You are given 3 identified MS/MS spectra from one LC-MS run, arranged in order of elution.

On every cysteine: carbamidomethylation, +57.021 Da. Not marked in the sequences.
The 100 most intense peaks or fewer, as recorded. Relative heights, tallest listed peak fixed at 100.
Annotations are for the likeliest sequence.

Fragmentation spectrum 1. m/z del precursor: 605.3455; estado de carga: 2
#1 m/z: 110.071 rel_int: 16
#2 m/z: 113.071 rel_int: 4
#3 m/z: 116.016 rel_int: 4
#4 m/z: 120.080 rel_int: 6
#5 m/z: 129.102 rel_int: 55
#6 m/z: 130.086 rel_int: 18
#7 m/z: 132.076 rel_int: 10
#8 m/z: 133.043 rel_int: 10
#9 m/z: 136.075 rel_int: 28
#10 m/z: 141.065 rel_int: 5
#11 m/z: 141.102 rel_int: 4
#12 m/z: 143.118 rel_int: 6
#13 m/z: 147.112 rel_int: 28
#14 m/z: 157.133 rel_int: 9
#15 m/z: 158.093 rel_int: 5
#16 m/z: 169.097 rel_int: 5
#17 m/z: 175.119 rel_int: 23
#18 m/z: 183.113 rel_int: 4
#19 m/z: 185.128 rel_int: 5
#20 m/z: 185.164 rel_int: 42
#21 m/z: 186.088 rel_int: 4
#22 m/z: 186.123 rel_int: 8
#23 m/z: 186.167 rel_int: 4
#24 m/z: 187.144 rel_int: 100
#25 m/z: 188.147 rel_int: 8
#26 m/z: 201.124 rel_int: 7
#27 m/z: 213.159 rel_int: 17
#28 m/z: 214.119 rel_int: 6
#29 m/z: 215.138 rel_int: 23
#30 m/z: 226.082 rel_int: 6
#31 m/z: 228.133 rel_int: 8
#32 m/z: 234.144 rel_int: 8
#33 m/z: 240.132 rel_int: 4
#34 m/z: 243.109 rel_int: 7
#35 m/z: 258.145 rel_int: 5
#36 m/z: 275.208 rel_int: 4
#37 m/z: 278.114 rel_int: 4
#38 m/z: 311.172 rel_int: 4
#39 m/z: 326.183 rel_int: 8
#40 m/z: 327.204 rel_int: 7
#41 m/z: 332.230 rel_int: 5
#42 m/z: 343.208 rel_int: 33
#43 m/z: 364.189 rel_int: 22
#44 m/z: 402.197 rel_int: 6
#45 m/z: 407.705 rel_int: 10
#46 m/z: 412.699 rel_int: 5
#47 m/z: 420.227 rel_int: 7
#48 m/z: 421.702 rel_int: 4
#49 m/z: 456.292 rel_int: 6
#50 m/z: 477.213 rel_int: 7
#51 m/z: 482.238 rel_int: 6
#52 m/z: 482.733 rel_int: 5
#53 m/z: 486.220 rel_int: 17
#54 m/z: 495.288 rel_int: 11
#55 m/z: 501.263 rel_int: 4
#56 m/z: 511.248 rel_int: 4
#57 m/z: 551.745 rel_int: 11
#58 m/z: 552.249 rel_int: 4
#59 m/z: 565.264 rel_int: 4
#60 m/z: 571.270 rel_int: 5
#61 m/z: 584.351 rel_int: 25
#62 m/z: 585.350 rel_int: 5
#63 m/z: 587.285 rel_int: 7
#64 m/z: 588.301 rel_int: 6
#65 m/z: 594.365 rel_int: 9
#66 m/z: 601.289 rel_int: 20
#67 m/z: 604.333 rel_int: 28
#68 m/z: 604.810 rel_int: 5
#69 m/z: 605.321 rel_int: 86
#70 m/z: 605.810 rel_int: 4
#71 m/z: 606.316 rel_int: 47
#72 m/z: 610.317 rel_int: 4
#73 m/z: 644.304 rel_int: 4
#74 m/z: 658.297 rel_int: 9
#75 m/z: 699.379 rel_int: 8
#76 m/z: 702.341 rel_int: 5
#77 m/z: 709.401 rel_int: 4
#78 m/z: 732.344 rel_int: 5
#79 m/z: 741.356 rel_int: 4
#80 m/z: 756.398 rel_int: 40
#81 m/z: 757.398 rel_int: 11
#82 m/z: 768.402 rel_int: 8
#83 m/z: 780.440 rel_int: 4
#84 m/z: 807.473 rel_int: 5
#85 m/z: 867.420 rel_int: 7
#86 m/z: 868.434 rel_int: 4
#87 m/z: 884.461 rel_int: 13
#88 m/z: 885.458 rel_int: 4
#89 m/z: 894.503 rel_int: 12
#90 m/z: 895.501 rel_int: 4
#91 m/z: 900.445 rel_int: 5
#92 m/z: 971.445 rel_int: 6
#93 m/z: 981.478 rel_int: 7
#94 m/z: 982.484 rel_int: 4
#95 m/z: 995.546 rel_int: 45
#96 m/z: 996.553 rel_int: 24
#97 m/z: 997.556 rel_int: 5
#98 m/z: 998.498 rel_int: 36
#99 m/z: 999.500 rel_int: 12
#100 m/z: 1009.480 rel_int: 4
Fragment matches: 147.112 [y1+ +K]; 275.208 [y2+ +K]; 332.230 [y3+ +G]; 495.288 [y4+ +Y]; 594.365 [y5+ +V]; 807.473 [y7+ +NV]; 894.503 [y8+ +S]; 995.546 [y9+ +T]; 215.138 [b2+ +TI]; 129.102 [y1-H2O+]; 130.086 [y1-NH3+]; 187.144 [a2+]; 402.197 [int. TSNV]; 136.075 [imm Y]; 188.147 [a2+ isotope]; 895.501 [y8+ isotope]; 996.553 [y9+ isotope]; 997.556 [y9+ 2nd isotope]
Candidate: TITSNVVYGKK (very strong, 99%)
Precursor mass error: -0.0 ppm; Cleavages seen: 8 of 10; Order not shown by the fragments: T1-I2, N5-V6

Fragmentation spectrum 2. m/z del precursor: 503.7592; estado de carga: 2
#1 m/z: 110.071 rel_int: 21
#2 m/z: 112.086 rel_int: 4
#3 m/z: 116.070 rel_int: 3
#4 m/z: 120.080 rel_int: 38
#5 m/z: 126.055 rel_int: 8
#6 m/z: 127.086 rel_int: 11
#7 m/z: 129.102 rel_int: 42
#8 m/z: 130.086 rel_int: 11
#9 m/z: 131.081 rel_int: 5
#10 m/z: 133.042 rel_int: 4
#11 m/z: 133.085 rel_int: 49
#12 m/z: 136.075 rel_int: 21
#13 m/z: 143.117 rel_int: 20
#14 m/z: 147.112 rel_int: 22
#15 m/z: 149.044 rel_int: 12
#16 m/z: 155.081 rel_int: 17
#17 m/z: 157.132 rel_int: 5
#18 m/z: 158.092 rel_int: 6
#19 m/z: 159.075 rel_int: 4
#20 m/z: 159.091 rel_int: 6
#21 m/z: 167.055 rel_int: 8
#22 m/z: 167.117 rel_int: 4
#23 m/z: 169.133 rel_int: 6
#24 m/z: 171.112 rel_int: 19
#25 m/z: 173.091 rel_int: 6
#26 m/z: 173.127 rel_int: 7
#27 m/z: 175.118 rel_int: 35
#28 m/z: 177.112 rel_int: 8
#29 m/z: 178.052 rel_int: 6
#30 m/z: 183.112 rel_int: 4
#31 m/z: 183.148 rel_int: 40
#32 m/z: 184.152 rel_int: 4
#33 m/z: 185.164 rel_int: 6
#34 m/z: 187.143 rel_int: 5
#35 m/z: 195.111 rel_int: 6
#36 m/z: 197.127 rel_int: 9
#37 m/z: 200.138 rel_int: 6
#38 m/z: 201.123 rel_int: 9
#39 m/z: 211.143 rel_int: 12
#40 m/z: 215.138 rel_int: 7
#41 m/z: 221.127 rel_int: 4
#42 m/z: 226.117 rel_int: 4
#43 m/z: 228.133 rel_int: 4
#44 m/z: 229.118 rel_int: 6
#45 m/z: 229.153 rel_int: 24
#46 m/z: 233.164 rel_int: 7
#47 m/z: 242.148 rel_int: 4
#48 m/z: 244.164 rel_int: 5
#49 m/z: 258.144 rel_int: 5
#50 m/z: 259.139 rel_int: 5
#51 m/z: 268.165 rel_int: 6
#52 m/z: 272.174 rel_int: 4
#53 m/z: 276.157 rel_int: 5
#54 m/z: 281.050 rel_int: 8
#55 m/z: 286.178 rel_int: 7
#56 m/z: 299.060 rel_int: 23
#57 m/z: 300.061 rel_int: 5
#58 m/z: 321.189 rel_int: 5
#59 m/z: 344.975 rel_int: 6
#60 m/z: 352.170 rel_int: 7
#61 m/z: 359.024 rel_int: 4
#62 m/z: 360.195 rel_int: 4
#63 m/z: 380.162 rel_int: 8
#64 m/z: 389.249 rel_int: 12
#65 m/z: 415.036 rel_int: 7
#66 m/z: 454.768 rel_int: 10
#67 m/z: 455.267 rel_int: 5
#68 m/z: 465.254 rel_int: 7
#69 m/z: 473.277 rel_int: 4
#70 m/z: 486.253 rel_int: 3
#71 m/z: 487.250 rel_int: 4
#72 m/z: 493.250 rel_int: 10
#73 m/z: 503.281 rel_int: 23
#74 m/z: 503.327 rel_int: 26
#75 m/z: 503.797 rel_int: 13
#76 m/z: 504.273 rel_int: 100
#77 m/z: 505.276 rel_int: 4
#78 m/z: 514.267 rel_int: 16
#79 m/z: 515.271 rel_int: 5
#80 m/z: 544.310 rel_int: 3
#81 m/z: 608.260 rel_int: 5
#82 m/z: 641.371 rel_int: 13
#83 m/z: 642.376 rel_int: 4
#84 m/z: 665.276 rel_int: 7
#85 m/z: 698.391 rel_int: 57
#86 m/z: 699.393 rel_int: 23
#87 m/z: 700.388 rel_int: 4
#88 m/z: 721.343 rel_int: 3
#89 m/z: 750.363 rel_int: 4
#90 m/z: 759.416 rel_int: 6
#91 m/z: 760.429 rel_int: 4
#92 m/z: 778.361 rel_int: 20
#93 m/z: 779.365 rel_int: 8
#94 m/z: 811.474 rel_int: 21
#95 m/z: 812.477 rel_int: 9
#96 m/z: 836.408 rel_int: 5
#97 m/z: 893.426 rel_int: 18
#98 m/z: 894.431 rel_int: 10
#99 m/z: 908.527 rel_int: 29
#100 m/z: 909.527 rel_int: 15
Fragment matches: 229.153 [y2+ +PL]; 286.178 [y3+ +G]; 514.267 [y5+ +PM]; 836.408 [y8+ +ANH]; 893.426 [y9+ +G]; 171.112 [b2+ +LG]; 242.148 [b3+ +A]; 493.250 [b5+ +NH]; 721.343 [b7+ +PM]; 778.361 [b8+ +G]; 211.143 [y2-H2O+]; 268.165 [y3-H2O+]; 352.170 [b7-H2O++]; 143.117 [a2+]; 465.254 [a5+]; 750.363 [a8+]; 110.071 [imm H]; 515.271 [y5+ isotope]; 779.365 [b8+ isotope]; 894.431 [y9+ isotope]
Candidate: LGANHPMGPL (very strong, 99%)
Precursor mass error: -2.7 ppm; Cleavages seen: 6 of 9; Order not shown by the fragments: N4-H5, P6-M7, P9-L10

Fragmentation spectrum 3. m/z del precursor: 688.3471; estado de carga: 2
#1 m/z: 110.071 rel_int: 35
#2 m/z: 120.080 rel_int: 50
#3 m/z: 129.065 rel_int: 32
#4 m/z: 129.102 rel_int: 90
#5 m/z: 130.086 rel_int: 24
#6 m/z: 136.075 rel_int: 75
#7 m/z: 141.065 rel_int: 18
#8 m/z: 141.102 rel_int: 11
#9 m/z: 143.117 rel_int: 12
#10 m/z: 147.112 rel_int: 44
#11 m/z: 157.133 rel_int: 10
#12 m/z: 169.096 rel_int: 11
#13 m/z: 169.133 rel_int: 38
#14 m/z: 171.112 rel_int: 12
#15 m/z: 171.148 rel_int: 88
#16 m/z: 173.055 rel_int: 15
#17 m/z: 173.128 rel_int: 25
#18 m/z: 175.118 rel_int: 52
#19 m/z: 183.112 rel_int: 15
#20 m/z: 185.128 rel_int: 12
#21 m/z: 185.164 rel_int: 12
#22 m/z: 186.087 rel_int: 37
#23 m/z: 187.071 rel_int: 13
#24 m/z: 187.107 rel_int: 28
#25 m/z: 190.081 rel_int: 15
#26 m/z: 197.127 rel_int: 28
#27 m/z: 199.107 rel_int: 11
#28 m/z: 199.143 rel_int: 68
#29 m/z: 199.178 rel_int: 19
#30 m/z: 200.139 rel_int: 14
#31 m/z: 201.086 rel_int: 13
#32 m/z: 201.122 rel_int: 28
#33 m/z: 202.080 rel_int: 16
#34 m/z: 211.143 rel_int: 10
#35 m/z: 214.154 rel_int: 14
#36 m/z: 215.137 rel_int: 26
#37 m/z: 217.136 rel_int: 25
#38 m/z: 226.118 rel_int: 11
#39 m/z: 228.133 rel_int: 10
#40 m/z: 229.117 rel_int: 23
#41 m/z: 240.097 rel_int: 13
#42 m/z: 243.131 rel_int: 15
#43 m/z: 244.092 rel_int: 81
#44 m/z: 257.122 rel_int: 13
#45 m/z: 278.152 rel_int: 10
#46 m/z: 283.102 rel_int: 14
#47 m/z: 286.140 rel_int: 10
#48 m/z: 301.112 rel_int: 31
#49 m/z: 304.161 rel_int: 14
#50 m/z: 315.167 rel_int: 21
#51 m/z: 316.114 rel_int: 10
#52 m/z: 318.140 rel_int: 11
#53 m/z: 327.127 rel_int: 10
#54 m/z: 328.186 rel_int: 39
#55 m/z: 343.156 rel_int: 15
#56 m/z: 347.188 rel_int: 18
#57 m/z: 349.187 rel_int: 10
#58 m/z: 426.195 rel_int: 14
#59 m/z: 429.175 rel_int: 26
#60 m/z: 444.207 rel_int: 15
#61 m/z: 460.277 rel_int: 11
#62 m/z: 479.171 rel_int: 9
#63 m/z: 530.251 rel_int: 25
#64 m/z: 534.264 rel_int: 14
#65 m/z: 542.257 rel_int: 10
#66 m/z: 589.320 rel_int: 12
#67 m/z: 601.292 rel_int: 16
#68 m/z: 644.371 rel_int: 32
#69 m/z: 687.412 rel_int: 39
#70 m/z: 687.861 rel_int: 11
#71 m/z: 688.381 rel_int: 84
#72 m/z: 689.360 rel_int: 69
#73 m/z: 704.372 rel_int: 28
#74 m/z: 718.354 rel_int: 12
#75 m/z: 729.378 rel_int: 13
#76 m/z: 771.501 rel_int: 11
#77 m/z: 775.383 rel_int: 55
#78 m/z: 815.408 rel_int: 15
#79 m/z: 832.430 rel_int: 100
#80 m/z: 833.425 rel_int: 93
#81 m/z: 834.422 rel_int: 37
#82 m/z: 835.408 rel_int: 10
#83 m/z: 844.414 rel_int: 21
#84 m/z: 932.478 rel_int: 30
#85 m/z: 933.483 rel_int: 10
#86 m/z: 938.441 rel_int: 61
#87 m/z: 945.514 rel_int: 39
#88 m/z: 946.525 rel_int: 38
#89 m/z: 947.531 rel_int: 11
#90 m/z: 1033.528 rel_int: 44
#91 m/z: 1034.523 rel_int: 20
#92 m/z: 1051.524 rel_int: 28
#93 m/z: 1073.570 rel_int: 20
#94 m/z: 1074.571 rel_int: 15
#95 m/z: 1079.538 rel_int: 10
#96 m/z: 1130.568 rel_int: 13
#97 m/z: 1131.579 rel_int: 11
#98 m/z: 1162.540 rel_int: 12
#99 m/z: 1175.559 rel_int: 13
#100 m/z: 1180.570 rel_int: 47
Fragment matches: 175.118 [y1+ +R]; 644.371 [y6+]; 832.430 [y8+ +GM]; 945.514 [y9+ +I]; 1073.570 [y10+ +Q]; 173.055 [b2+ +DG]; 301.112 [b3+ +Q]; 429.175 [b4+ +Q]; 542.257 [b5+ +I]; 815.408 [y8-NH3+]; 283.102 [b3-H2O+]; 946.525 [y9+ isotope]; 947.531 [y9+ 2nd isotope]; 1074.571 [y10+ isotope]
Candidate: DGQQIGMGEVLAR selected as M+2 (very strong, 99%)
Cleavages seen: 6 of 12; Order not shown by the fragments: D1-G2, G6-M7, G8-A12

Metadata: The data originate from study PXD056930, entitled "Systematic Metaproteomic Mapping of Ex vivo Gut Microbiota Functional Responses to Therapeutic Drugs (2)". The study tests how 312 therapeutic compounds affect the metaproteomes of six ex vivo cultured human gut microbiota, looking at functional redundancy and antimicrobial resistance proteins. This deposit holds two label-free runs from the drug-screen plates. Experimental condition: organism: human gut metagenome; material: feces (ex vivo cultured gut microbiota). Digestion of the proteins employed trypsin. Spectra from Orbitrap Exploris 480, fragmentation method HCD.